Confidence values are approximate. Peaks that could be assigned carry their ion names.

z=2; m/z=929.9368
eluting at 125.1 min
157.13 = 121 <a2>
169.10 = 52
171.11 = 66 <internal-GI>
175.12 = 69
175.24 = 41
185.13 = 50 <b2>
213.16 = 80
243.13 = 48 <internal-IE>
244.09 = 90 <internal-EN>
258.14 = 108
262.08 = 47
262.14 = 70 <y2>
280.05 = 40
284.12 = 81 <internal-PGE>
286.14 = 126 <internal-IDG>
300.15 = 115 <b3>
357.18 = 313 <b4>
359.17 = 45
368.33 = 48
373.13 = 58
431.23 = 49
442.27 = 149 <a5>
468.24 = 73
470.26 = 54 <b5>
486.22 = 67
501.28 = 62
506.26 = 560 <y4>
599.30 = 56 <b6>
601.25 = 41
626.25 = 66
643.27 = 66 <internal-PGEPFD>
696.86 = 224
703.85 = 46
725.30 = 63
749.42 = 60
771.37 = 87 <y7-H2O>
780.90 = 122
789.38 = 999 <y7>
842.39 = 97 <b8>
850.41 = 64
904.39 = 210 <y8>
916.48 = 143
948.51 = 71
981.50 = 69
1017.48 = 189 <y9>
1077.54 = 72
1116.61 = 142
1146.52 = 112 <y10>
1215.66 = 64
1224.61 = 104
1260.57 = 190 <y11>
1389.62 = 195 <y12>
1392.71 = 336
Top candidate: AIDGIENEIDPGEPFDK
ID confidence: 99%
Next best: n/a
Formula: C81H123N19O31
Monoisotopic mass: 1857.8632 Da
Share of listed intensity explained: 62%
Protein match: Glutamine synthetase (glnA, O66514)
Location: 379-395
Neutral mass: 1857.859 Da
Peptide ends: one end was not made by the enzyme
Order taken from the database: A1-I2, P11-E13, P14-F15, D16-K17

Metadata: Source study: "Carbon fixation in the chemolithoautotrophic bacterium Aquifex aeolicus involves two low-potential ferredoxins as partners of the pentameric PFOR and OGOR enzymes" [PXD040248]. Sample: Aquifex aeolicus. Conditions of this sample: strain: VF5; material: cells; medium: SME mineral medium with thiosulfate under H2/CO2; time: late exponential phase; extract: total protein extract (5% SDS), S-Trap digestion. Proteins were digested with trypsin. Instrument: Q Exactive; fragmentation: HCD.